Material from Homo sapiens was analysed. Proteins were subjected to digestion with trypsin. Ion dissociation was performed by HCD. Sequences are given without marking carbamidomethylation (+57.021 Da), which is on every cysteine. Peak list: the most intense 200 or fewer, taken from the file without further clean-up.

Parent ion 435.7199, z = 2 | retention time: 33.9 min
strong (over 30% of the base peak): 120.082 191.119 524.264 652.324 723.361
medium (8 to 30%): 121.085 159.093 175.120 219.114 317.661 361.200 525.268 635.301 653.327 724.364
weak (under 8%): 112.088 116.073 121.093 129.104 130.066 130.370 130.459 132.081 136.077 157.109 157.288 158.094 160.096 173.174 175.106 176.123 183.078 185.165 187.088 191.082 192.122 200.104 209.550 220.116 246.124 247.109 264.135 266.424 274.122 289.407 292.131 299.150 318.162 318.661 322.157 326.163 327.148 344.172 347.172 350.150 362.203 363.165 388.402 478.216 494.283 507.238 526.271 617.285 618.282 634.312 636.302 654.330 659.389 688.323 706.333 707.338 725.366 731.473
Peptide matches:
#1 FAQYWR | firm, 99%
PTMs: none
Molecular formula: C43H55N11O9
Calculated monoisotopic mass: 869.4184 Da
Bond coverage: 5 of 5
Protein: Phosphatidylinositol 3-kinase catalytic subunit type 3 (PIK3C3, Q8NEB9)
Protein positions: 881-886
Species: Homo sapiens
Precursor neutral mass: 869.425 Da
Order not fixed by the main ion series: none
Peak identities:
ion	m/z
immonium R-NH3	112.088
immonium F	120.082
immonium F isotope	121.085
immonium Y	136.077
y1-H2O	157.109
y1-NH3	158.094
immonium W	159.093
immonium W isotope	160.096
y1	175.120
y1 isotope	176.123
a2	191.119
a2 isotope	192.122
int. AQ	200.104
b2	219.114
b2 isotope	220.116
int. QY-CO	264.135
int. QY	292.131
int. YW-CO	322.157
y2-NH3	344.172
b3	347.172
int. YW	350.150
y2	361.200
y2 isotope	362.203
y3-NH3	507.238
y3	524.264
y3 isotope	525.268
y3 2nd isotope	526.271
y4-H2O	634.312
y4-NH3	635.301
y4-NH3 isotope	636.302
y4	652.324
y4 isotope	653.327
y4 2nd isotope	654.330
y5-NH3	706.333
y5-NH3 isotope	707.338
y5	723.361
y5 isotope	724.364
y5 2nd isotope	725.366